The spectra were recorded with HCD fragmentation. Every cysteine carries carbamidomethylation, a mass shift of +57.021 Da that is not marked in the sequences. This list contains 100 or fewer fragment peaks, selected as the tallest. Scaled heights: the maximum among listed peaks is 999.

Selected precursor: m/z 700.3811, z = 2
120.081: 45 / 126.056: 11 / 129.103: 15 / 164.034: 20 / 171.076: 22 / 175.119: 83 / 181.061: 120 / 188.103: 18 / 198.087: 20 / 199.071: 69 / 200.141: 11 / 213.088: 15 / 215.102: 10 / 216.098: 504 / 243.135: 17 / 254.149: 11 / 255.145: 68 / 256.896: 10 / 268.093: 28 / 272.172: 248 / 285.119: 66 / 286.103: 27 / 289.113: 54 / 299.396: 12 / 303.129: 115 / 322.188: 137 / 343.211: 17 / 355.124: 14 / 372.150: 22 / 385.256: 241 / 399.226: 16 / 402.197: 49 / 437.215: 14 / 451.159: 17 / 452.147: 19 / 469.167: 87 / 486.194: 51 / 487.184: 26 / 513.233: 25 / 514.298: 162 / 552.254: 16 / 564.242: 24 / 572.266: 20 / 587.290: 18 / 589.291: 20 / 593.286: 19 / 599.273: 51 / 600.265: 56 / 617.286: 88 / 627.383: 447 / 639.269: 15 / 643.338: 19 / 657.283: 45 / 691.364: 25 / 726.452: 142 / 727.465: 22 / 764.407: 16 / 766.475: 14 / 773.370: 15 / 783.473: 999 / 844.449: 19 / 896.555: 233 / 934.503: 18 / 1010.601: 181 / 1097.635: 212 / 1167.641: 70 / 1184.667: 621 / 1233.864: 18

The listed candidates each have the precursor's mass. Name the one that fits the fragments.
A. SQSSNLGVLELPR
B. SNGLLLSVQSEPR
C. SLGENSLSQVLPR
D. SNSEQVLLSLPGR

A, SQSSNLGVLELPR.

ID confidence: 0.99
Assigned peaks:
mz,ion
175.119,y1
188.103,a2
198.087,b2-H2O
199.071,b2-NH3
216.098,b2
243.135,int. LE
255.145,y2-NH3
272.172,y2
285.119,b3-H2O
286.103,b3-NH3
289.113,int. SSN
303.129,b3
372.150,b4-H2O
385.256,y3
399.226,int. GVLE
402.197,int. SSNL
486.194,b5-H2O
487.184,b5-NH3
514.298,y4
589.291,a6
599.273,b6-H2O
600.265,b6-NH3
617.286,b6
627.383,y5
657.283,b7-NH3
726.452,y6
783.473,y7
896.555,y8
1010.601,y9
1097.635,y10
1167.641,y11-NH3
1184.667,y11